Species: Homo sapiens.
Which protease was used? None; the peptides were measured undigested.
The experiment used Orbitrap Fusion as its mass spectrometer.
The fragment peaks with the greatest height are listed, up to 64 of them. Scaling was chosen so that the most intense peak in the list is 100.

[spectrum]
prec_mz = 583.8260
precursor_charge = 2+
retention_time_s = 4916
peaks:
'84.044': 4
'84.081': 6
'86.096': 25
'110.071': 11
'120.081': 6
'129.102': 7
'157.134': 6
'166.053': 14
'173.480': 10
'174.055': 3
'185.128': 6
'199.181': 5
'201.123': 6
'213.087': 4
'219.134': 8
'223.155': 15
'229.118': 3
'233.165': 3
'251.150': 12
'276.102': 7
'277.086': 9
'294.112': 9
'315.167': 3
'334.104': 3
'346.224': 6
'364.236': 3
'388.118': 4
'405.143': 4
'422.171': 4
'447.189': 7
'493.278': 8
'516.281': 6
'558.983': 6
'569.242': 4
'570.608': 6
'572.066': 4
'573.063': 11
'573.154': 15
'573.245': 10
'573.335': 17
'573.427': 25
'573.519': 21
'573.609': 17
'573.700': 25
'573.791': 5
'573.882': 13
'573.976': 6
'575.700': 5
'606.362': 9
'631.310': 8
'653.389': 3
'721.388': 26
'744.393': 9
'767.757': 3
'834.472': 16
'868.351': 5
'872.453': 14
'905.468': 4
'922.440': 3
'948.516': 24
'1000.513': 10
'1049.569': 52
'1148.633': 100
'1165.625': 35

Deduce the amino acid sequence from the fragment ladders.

Since the precursor at m/z 583.8260 has charge 2+, its neutral mass is 1165.637 Da.

The b ladder begins at 1.007 (a proton) and is read from the N-terminus:
b2 251.150: +250.143 = a mass that would fit H + L/I
b3 364.236: +113.086 = L/I
b4 493.278: +129.042 = E
b5 606.362: +113.084 = L/I
b6 721.388: +115.026 = D
b7 834.472: +113.084 = L/I
b8 948.516: +114.044 = N
b9 1049.569: +101.053 = T
MH+ minus water minus the last b ion: 99.07 = V

The steps fix [gap 250.143]LELDLNTV, where a mass stands for residues that they leave open. I and L are not distinguished.

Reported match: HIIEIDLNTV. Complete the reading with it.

HI weighs 250.143, for the gap of 250.143.
Calculated mass 1165.634 Da; observed 1165.637 Da.

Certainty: 99%
Ion assignments: 219.134: y2, 251.150: b2, 364.236: b3, 493.278: b4, 606.362: b5, 721.388: b6, 834.472: b7, 948.516: b8, 1049.569: b9, 201.123: y2-H2O, 315.167: y3-H2O, 346.224: b3-H2O, 516.281: b9-H2O++, 223.155: a2, 84.044: imm. E-H2O, 86.096: imm. L/I, 110.071: imm. H